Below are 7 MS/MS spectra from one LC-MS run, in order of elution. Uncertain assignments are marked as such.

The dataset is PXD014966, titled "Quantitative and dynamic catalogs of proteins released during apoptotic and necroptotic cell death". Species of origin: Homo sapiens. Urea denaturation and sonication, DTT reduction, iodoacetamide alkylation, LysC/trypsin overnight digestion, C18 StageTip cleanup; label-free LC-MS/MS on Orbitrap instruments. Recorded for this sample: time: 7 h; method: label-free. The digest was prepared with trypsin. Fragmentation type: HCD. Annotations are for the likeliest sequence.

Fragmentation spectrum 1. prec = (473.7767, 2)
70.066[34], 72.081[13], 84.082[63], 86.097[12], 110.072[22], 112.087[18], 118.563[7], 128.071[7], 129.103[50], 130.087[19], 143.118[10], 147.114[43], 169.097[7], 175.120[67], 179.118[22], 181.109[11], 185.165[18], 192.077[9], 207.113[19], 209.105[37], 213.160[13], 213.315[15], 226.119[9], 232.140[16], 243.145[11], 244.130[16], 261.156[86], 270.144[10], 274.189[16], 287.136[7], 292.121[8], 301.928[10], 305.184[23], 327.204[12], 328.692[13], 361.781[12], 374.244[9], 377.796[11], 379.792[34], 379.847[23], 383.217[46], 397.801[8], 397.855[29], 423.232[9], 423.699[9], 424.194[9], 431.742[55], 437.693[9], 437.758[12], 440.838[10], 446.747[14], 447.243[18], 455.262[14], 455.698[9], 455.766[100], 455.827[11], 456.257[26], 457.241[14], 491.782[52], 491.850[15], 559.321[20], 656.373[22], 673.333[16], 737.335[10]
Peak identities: -
Proposed peptide: not identified

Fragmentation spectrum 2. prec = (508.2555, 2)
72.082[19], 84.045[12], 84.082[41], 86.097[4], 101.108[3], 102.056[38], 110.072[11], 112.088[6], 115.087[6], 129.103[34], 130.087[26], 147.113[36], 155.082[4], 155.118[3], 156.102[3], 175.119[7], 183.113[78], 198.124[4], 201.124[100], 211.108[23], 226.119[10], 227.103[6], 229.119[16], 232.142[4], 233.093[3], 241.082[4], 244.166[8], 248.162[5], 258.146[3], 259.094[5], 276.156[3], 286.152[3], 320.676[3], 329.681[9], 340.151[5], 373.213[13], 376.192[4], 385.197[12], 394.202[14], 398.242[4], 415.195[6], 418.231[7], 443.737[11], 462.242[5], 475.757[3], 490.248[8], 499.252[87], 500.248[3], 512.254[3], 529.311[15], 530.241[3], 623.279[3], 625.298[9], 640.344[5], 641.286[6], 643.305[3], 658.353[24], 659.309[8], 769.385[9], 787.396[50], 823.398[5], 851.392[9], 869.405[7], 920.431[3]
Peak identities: -
Proposed peptide: unassigned

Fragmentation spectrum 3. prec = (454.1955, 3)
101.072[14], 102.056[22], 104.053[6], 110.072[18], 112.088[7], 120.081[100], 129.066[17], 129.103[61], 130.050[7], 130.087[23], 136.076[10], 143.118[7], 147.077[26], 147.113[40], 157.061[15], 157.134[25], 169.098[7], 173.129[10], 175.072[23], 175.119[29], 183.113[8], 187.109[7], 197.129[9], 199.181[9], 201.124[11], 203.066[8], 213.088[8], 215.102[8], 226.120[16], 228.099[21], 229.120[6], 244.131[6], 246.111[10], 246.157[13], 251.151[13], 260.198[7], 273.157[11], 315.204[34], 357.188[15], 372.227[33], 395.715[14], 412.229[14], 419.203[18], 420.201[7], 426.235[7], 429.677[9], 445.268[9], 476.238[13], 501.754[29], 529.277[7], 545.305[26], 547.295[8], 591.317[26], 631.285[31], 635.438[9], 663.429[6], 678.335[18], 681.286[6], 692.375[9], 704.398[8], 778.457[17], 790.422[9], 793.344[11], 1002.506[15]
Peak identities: -
Proposed peptide: no reliable match

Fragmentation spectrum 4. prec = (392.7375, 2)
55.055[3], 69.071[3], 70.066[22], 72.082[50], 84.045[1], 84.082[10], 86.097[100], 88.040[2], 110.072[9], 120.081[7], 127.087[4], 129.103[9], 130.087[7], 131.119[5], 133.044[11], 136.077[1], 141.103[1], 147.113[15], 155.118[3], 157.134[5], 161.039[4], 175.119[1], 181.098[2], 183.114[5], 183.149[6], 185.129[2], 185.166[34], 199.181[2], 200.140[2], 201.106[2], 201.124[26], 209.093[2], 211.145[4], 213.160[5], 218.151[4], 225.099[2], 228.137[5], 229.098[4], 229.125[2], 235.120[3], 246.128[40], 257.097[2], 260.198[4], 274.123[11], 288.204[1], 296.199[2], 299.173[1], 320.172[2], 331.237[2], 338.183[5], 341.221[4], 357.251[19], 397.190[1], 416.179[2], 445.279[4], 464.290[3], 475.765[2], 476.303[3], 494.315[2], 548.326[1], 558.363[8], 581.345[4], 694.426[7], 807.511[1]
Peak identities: -
Proposed peptide: no peptide assigned

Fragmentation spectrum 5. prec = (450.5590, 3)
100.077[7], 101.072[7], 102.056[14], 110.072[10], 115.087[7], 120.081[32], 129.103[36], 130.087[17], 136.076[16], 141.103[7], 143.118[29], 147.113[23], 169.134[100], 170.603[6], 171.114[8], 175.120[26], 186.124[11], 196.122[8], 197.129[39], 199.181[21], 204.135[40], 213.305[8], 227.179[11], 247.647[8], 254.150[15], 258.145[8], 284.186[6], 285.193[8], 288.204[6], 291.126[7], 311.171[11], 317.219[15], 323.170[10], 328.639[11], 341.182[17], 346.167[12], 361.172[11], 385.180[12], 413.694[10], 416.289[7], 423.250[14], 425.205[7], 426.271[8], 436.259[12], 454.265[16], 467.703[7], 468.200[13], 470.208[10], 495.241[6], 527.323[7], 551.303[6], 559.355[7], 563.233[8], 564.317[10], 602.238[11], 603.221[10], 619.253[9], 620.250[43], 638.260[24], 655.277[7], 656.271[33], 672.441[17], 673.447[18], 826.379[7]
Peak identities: -
Proposed peptide: no peptide assigned

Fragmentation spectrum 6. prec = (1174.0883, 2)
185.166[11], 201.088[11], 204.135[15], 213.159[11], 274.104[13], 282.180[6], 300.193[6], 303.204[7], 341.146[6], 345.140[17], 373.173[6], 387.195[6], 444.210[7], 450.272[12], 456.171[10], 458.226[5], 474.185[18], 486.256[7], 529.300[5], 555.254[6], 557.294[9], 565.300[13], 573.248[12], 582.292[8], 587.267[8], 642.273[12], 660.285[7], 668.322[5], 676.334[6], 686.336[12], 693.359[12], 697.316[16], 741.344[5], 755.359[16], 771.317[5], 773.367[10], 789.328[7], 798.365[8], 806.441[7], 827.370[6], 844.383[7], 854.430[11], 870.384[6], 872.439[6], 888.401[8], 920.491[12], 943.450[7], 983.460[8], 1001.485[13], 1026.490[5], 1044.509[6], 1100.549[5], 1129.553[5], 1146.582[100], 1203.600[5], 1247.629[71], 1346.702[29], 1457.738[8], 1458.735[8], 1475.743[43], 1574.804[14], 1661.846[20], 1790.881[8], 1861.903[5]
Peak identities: -
Proposed peptide: no peptide assigned

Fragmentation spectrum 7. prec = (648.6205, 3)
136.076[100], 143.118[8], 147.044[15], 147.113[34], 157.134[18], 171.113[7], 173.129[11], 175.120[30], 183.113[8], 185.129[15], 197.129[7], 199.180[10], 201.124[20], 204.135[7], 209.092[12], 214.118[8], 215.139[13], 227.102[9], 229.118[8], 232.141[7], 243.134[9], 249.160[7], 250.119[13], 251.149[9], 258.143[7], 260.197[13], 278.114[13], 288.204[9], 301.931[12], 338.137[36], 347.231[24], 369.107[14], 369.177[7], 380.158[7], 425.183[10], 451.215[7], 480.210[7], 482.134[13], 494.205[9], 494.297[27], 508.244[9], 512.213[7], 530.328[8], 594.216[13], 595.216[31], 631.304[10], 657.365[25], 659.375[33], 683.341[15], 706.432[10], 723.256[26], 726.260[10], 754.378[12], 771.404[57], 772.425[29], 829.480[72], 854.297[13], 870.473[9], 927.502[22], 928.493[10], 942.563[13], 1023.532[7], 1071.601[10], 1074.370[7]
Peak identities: -
Proposed peptide: no peptide assigned